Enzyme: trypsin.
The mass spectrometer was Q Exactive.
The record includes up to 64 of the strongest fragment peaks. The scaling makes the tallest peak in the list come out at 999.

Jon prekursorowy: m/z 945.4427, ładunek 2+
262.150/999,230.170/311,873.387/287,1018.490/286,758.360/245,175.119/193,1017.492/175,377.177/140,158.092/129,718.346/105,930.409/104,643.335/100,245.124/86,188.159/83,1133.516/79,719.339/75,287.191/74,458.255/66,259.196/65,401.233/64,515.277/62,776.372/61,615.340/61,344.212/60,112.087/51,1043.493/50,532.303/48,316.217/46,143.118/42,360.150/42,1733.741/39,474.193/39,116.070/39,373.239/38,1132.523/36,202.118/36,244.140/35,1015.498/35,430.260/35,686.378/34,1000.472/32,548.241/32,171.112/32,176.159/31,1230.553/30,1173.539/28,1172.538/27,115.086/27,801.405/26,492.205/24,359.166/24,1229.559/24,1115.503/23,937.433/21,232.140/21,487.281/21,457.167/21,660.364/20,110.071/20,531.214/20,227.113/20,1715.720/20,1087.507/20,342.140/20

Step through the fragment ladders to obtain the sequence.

Since the precursor at m/z 945.4427 has charge 2+, its neutral mass is 1888.871 Da.

Start at 19.018 (water plus a proton) and follow the y series from the C-terminus:
y1 175.119: +156.101 = R
y2 262.150: +87.031 = S
y3 377.177: +115.027 = D
y5 548.241: +171.064 = a mass that would fit G + N
y7 718.346: +170.105 = a mass that would fit A + V, or G + L/I
y ion 1017.492: +299.146 = a mass that would fit L/I + W
y ion 1132.523: +115.031 = possibly D
How far from the last y ion to MH+? 757.36 = a gap, left open

b ions in order from the N-terminus, measured from a proton (1.007):
b1 287.191: +286.184 = G with the terminal +229.16
b2 344.212: +57.021 = G
b3 401.233: +57.021 = G
b4 458.255: +57.022 = G
b5 515.277: +57.022 = G
b6 643.335: +128.058 = Q
b7 758.360: +115.025 = D
b8 873.387: +115.027 = possibly D
b9 930.409: +57.022 = G
b10 1043.493: +113.084 = L/I
b11 1172.538: +129.045 = E
b12 1229.559: +57.021 = G

From b 1229.559, y 548.241 and the neutral mass: 113.09 = L/I

That gives (tmt)-GGGGGQD{115.027}GLEGL{171.064}DSR; these steps do not settle the rest. L = Leu or Ile.

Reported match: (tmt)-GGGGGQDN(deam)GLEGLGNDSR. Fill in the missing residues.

The gap of 115.027 is N(deam), calculated 115.027.
The gap of 171.064 is GN, calculated 171.064.
Calculated mass 1888.871 Da; observed 1888.871 Da.

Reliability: 0.99
Fragment matches:
  112.087 imm(R-NH3)
  143.118 internal GL-CO
  158.092 y1-NH3
  171.112 internal GL
  175.119 y1
  230.170 whole tag
  244.140 y2-H2O
  245.124 y2-NH3
  259.196 a1
  262.150 y2
  287.191 b1
  316.217 a2
  344.212 b2
  359.166 y3-H2O
  360.150 y3-NH3
  373.239 a3
  377.177 y3
  401.233 b3
  430.260 a4
  458.255 b4
  474.193 y4-NH3
  487.281 a5
  515.277 b5
  531.214 y5-NH3
  548.241 y5
  615.340 a6
  643.335 b6
  718.346 y7
  758.360 b7
  873.387 b8
  930.409 b9
  1000.472 y10-NH3
  1015.498 a10
  1017.492 y10
  1043.493 b10
  1115.503 y11-NH3
  1132.523 y11
  1172.538 b11
  1173.539 b11 13C
  1229.559 b12
  1230.553 b12 13C